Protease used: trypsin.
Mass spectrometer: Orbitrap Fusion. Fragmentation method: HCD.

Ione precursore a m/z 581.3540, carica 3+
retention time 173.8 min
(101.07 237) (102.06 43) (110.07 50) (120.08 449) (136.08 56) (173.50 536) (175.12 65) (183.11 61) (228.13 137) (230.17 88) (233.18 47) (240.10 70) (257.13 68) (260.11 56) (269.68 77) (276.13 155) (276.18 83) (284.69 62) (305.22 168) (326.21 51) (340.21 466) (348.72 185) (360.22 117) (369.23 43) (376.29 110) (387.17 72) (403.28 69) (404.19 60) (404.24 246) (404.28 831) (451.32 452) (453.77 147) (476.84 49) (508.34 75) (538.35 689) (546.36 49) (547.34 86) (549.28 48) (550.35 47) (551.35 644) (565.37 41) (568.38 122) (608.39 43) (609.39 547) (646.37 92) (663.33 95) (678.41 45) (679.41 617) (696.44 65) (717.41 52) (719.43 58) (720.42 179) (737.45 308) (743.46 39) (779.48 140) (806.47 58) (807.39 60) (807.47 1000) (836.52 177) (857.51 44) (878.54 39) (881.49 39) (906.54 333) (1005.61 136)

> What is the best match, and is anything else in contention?
(tmtpro)-VFQQVVQASK(tmtpro), probability 0.99

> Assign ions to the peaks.
451.32,y1
538.35,y2
269.68,y2++
609.39,y3
737.45,y4
369.23,y4++
836.52,y5
404.28,b1
551.35,b2
679.41,b3
807.47,b4
906.54,b5
1005.61,b6
720.42,y4-NH3
360.22,y4-H2O++
376.29,a1
779.48,a4
878.54,a5
228.13,internal QV
257.13,internal QQ
276.13,internal FQ
404.19,internal FQQ
101.07,Q immonium
120.08,F immonium
305.22,cleaved tag

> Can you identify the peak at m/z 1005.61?
m/z 1005.61 is assigned as b6, that is, the first 6 residues (VFQQVV), charge 1+.

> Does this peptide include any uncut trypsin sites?
No missed cleavages.

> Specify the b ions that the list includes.
b1, b2, b3, b4, b5 and b6.